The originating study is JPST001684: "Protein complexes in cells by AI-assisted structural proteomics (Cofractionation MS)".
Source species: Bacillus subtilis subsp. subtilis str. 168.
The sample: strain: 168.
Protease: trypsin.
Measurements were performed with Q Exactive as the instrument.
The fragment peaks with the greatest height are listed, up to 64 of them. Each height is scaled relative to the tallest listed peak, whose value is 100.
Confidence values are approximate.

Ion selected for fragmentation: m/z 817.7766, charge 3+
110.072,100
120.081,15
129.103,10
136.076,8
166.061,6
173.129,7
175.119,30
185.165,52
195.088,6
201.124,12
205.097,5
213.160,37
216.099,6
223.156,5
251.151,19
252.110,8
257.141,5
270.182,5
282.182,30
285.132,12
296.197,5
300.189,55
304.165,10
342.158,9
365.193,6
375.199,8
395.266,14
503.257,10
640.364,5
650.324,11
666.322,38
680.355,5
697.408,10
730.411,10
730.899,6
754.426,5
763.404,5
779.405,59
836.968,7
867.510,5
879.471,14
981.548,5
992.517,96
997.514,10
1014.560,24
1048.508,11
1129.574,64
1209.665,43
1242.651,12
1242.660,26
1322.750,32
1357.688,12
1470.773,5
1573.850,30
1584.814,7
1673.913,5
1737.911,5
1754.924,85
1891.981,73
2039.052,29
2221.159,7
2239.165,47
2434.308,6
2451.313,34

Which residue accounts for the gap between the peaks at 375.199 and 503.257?
Subtraction gives 128.058, which matches the residue mass of glutamine (Q) (128.059).

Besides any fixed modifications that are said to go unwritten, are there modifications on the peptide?
No, none.

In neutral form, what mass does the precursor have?
It comes to 2450.308 Da, via (m/z − 1.00728) × 3.

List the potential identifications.
VLSLFHGINIDLHNVIYQAER
Estimated probability: 0.99

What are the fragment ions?
110.072 immonium H | 120.081 immonium F | 136.076 immonium Y | 173.129 LS-CO internal | 175.119 y1 | 185.165 a2 | 195.088 HG internal | 201.124 LS internal | 213.160 b2 | 223.156 LH-CO internal | 251.151 LH internal | 252.110 HN internal | 282.182 b3-H2O | 300.189 b3 | 304.165 y2 | 342.158 FHG internal | 365.193 LHN internal | 375.199 y3 | 395.266 b4-H2O | 503.257 y4 | 666.322 y5 | 697.408 b6 | 730.411 b13^2+ | 754.426 b7 | 779.405 y6 | 836.968 b15^2+ | 867.510 b8 | 981.548 b9 | 992.517 y8 | 1129.574 y9 | 1209.665 b11 | 1242.660 y10 | 1322.750 b12 | 1357.688 y11 | 1470.773 y12 | 1573.850 b14 | 1584.814 y13 | 1754.924 y15 | 1891.981 y16 | 2039.052 y17 | 2221.159 y19-H2O | 2239.165 y19 | 2451.313 precursor